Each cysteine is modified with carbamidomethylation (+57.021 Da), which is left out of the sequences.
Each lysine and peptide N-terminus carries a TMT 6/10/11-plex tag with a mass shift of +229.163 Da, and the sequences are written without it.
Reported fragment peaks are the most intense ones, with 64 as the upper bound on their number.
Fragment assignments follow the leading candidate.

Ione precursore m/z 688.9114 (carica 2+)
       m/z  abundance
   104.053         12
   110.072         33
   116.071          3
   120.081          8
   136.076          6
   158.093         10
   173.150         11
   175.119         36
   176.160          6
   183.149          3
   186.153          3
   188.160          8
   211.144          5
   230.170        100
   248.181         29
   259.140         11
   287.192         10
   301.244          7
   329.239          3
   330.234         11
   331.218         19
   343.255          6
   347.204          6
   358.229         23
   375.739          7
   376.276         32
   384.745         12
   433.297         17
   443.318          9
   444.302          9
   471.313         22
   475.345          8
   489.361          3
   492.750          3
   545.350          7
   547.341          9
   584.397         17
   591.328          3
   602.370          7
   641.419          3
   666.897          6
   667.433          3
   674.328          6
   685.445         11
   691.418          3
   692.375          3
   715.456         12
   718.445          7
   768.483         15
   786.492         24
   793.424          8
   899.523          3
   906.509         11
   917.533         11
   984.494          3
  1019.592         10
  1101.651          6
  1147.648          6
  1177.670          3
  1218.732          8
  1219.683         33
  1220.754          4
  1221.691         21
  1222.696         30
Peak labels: 104.053: M immonium; 158.093: y1-NH3; 175.119: y1; 230.170: intact tag; 259.140: y2-NH3; 287.192: b1; 330.234: a2; 347.204: y3; 358.229: b2; 443.318: a3; 471.313: b3; 584.397: b4; 591.328: y5; 667.433: b5-H2O; 685.445: b5; 692.375: y6; 768.483: b6-H2O; 786.492: b6; 793.424: y7; 899.523: b7-H2O; 906.509: y8; 917.533: b7; 1019.592: y9; 1101.651: b9
First choice: GAILTTMLATR [99%]
Modifications: only the fixed ones
Precursor error: +1.6 ppm
Bonds covered: 10 of 10
Residues whose order the peaks leave open: none

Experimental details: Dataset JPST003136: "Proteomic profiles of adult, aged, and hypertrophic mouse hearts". The sample is from Mus musculus. Experimental condition: strain: C57BL/6J; material: heart left ventricle. Protease for the digest: trypsin. The fragmentation method was HCD, and the measurements were made on Q Exactive.